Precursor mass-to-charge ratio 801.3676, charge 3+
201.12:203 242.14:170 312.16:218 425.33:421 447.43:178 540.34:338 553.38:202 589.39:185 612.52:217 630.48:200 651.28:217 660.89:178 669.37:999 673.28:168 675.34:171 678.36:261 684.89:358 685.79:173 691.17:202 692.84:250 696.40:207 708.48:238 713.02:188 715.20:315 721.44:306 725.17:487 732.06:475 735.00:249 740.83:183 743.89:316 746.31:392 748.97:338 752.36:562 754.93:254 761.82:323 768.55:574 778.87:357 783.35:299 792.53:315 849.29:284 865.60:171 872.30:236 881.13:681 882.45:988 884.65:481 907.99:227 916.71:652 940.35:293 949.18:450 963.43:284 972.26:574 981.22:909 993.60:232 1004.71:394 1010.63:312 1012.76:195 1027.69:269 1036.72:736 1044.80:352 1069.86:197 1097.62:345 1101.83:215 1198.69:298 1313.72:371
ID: EALQEAGM[Oxidation]DKDTSQNVEDIHR
Probability: 99%
Modified residues: oxidation on M8 | Chemical formula: C96H156N30O40S | Monoisotopic mass: 2401.0816 Da | Mass error: -0.3 ppm | Bonds covered: 17 of 20 | Observed mass: 2401.081 Da | Order not fixed by the main ion series: E1-A2, G7-M8, H20-R21
Ion assignments:
* 312.16 = y2
* 425.33 = y3
* 540.34 = y4
* 669.37 = y5
* 768.55 = y6
* 882.45 = y7
* 1010.63 = y8
* 1097.62 = y9
* 1198.69 = y10
* 1313.72 = y11
* 721.44 = y12^2
* 778.87 = y13^2
* 881.13 = y15^2
* 916.71 = y16^2
* 981.22 = y17^2
* 1044.80 = y18^2
* 1101.83 = y19^2
* 735.00 = y19^3
* 201.12 = b2
* 651.28 = y5-H2O
* 993.60 = y8-NH3
* 553.38 = b5-H2O

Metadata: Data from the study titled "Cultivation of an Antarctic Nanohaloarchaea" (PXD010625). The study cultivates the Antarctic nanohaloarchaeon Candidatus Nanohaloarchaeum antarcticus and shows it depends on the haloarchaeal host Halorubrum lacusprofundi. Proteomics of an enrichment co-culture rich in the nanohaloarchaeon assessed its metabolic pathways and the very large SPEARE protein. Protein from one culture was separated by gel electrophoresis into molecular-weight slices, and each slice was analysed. Sample details: run type: fraction series; organism: Candidatus Nanohaloarchaeum antarcticus with Halorubrum lacusprofundi (enrichment co-culture); material: cells (whole cell protein extract); extract: SDS-PAGE gel slice, in-gel trypsin digest; fraction: gel slice 175-315 kDa. The proteins had been digested by trypsin. MS instrument: Orbitrap Fusion Lumos. Fragment m/z values are accurate only to about 0.5.